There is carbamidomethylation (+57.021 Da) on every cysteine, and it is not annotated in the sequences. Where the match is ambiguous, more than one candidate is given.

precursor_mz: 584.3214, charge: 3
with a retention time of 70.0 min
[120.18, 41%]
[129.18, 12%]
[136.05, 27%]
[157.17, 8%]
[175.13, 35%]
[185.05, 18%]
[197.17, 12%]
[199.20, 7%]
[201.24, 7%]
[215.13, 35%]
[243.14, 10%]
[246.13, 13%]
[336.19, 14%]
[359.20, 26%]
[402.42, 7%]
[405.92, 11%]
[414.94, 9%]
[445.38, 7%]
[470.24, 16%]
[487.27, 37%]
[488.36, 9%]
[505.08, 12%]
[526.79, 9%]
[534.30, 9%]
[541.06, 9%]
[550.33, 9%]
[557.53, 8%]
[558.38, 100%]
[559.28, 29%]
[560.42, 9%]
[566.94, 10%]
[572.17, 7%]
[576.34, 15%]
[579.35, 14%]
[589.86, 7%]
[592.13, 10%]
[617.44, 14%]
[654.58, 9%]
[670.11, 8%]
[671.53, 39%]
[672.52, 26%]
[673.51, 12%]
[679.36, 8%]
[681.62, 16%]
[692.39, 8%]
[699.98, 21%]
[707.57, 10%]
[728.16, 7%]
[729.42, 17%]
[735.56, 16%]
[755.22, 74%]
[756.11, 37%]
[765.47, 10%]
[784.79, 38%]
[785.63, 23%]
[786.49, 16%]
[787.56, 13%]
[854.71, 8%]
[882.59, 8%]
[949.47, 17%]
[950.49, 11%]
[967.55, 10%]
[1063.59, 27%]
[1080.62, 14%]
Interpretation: EIFEREYLIAQIAR
Certainty: secure
Modified residues: none
Mass error: +0.6 ppm
Intensity explained: 57%
Bonds covered: 9 of 13
From protein: Two component, sigma54 specific, transcriptional regulator, Fis family (Mchl_3050, B7KRF2)
Neutral mass: 1749.942 Da
Peak annotations: 120.18 -> immonium F | 136.05 -> immonium Y | 157.17 -> y1-H2O | 175.13 -> y1 | 215.13 -> a2 | 243.14 -> b2 | 246.13 -> y2 | 336.19 -> y6²⁺ | 359.20 -> y3 | 470.24 -> y4-NH3 | 487.27 -> y4 | 488.36 -> y4+i | 541.06 -> b8²⁺ | 558.38 -> y5 | 559.28 -> y5+i | 671.53 -> y6 | 681.62 -> y11²⁺ | 755.22 -> y12²⁺ | 784.79 -> y7 | 785.63 -> y7+i | 949.47 -> b7-H2O | 950.49 -> b7-H2O+i | 967.55 -> b7 | 1080.62 -> b8

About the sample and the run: Biological source: Methylorubrum extorquens PA1. Conditions of this sample: strain: PA1; material: bacterial cells; setting: in planta (Arabidopsis thaliana phyllosphere). Protease for the digest: trypsin. Instrument: Orbitrap Fusion (fragmentation by HCD). MS2 resolution: low (0.5 m/z tolerance).